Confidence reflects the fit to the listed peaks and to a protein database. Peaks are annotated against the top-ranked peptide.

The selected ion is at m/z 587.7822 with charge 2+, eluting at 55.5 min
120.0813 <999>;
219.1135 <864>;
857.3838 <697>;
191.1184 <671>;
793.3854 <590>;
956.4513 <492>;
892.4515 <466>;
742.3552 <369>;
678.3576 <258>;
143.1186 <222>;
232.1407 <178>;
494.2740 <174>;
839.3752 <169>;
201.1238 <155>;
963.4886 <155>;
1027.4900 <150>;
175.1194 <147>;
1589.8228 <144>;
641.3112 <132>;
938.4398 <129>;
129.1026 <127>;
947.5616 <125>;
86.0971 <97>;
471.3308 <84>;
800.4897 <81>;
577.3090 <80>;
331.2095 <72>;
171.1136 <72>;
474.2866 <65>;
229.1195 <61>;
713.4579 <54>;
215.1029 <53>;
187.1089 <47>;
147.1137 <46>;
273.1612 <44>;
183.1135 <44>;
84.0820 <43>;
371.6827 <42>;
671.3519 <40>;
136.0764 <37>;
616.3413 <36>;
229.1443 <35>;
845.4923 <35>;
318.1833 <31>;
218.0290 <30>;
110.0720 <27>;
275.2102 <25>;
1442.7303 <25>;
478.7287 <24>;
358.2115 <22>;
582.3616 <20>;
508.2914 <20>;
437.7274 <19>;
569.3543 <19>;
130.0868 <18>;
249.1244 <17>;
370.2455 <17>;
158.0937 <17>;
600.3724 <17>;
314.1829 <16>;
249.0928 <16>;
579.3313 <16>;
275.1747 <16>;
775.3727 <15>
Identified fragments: y1 = 175.12 | y2 = 232.14 | y3 = 331.21 | y4 = 494.27 | y5 = 641.31 | y6 = 742.36 | y6²⁺ = 371.68 | y7 = 857.38 | y8 = 956.45 | y8²⁺ = 478.73 | y9 = 1027.49 | b2 = 219.11 | b3 = 318.18 | y1-NH3 = 158.09 | y3-NH3 = 314.18 | y5-CH4SO = 577.31 | y6-CH4SO = 678.36 | y7-CH4SO = 793.39 | y7-H2O = 839.38 | y8-CH4SO = 892.45 | y8-H2O = 938.44 | y9-CH4SO = 963.49 | a2 = 191.12 | int AV-CO = 143.12 | int AV = 171.11 | int VD-CO = 187.11 | int VD = 215.10 | int TM[+15.9949] = 249.09 | immonium F = 120.08 | immonium Y = 136.08
Shortlist:
#1 FAVDTM[+15.9949]YVGR	confident, 99%
Modifications: oxidation on M6; Calculated monoisotopic mass: 1173.5488 Da; Bonds covered: 9 of 9; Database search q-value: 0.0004; Source protein: Protein YIF1B (YIF1B, Q5BJH7); Protein positions: 113-122; Precursor neutral mass: 1173.550 Da

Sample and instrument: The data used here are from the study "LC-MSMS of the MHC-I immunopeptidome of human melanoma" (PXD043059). This sample is of Homo sapiens origin. The sample: extract: MHC class I immunoprecipitated peptides. Digestion protocol: none (no protease). Acquired on orbitrap.